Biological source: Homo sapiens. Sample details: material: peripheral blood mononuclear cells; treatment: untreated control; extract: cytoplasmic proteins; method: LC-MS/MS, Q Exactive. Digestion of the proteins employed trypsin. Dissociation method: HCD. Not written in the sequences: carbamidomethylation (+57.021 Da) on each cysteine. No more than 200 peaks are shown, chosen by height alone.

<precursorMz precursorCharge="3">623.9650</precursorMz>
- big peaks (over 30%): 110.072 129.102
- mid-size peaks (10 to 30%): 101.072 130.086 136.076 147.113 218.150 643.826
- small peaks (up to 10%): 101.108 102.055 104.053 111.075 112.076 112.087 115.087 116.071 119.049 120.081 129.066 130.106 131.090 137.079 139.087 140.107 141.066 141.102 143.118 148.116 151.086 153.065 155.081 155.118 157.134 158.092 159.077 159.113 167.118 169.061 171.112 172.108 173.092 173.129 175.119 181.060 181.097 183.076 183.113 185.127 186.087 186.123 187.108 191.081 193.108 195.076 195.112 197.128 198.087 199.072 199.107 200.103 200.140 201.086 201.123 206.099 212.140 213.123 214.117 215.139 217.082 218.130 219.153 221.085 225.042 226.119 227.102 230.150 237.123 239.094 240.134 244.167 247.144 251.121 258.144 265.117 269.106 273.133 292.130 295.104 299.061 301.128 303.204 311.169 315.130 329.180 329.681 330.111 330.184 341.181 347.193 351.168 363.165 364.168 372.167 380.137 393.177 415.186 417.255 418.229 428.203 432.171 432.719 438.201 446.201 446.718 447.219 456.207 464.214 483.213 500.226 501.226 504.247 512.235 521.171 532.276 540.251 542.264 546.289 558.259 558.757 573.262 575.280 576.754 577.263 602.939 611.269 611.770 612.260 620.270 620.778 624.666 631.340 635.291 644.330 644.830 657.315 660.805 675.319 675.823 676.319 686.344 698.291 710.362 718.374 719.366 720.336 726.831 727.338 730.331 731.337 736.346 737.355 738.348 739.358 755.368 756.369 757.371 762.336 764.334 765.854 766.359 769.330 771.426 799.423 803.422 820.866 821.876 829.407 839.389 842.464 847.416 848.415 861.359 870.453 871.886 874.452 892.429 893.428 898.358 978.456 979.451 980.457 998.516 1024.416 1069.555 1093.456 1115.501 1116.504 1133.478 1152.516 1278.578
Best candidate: KTYQAYHMESVNAEAK (0.99)
Chemical formula: C81H124N22O27S
Precursor mass error: +0.3 ppm
Taxon: Homo sapiens
Annotation: immonium Q (101.072), a1 (101.108), immonium E (102.055), immonium M (104.053), immonium H (110.072), immonium H iso1 (111.075), y1-H2O (129.102), y1-NH3 (130.086), y1-H2O iso1 (130.106), y1-NH3 iso1 (131.090), immonium Y (136.076), immonium Y iso1 (137.079), y1 (147.113), y1 iso1 (148.116), int. NA-CO (158.092), int. SV-CO (159.113), int. QA-CO (172.108), int. AE-CO (173.092), int. AE-H2O (183.076), int. NA (186.087), int. VN-CO (186.123), int. SV (187.108), int. ES-H2O (199.072), int. QA (200.103), y2-H2O (200.140), int. AE (201.086), y2-NH3 (201.123), b2-H2O (212.140), b2-NH3 (213.123), int. VN (214.117), int. ES (217.082), y2 (218.150), y2 iso1 (219.153), b2 (230.150), int. TY-CO (237.123), int. TY (265.117), int. HM (269.106), int. YH-CO (273.133), int. YQ (292.130), int. YH (301.128), int. NAE (315.130), y3-H2O (329.180), y3-H2O iso1 (330.184), y3 (347.193), int. YQA (363.165), int. YQA iso1 (364.168), int. AYH (372.167), int. TYQ (393.177), y4 (418.229), int. YHM (432.171), b7-NH3++ (438.201), b7++ (446.718), b7++ iso1 (447.219), int. TYQA (464.214), int. QAYH (500.226), b4-NH3 (504.247), b8++ (512.235), y5 (532.276), y10++ (558.259), y10++ iso1 (558.757), b5-NH3 (575.280), b9++ (576.754), b10-H2O++ (611.269), b10-NH3++ (611.770), b10++ (620.270), b10++ iso1 (620.778), y6 (631.340), b11-H2O++ (660.805), y12++ (675.319), y12++ iso1 (675.823), y12++ iso2 (676.319), y7 (718.374), b12++ (726.831), b12++ iso1 (727.338), y13-H2O++ (730.331), b6-H2O (737.355), b6-NH3 (738.348), b6-NH3 iso1 (739.358), b6 (755.368), b6 iso1 (756.369), b6 iso2 (757.371), y14++ (820.866), y8-H2O (829.407), y8 (847.416), y8 iso1 (848.415), b7 (892.429), b7 iso1 (893.428), y9 (978.456), y9 iso1 (979.451), y9 iso2 (980.457), y10 (1115.501), y10 iso1 (1116.504), b9 (1152.516), y11 (1278.578)